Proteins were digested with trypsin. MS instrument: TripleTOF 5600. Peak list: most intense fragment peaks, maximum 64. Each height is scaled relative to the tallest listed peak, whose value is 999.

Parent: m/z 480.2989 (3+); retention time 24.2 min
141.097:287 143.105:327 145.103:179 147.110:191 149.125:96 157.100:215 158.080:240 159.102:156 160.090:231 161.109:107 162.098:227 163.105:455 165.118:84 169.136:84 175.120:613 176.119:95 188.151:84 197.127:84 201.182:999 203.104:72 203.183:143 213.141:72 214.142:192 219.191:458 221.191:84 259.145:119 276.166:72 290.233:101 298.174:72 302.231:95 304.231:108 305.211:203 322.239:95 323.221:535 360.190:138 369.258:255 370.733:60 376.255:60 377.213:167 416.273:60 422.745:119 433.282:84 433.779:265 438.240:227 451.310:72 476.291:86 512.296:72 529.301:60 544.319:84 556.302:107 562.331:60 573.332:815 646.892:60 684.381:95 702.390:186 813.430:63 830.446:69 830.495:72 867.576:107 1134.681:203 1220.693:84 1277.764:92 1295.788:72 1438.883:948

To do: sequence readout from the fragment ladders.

Given a precursor m/z of 480.2989 and a charge of 3+, the neutral mass equals 1437.875 Da.

y series (read from the C-terminus; start 19.018, water plus a proton):
y1 175.120: +156.102 = R
y2 276.166: +101.046 = T
y3 377.213: +101.047 = T
y4 476.291: +99.078 = V
y5 573.332: +97.041 = P
y6 702.390: +129.058 = E
From the last y ion to the intact peptide (MH+): 736.49 = K(+304.21) with the terminal +304.21

This spectrum was matched to [iTRAQ8plex]-K[iTRAQ8plex]EPVTTR, which has a computed mass of 1437.876 Da.

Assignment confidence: very high, 99%
Fragment matches: y(1) (175.120); y(2)-17 (259.145); y(2) (276.166); int. PVT (298.174); intact tag (305.211); y(3)-17 (360.190); b(1)^2 (369.258); y(3) (377.213); b(2)^2 (433.779); y(4) (476.291); y(5)-17 (556.302); y(5) (573.332); y(6) (702.390); parent (1438.883)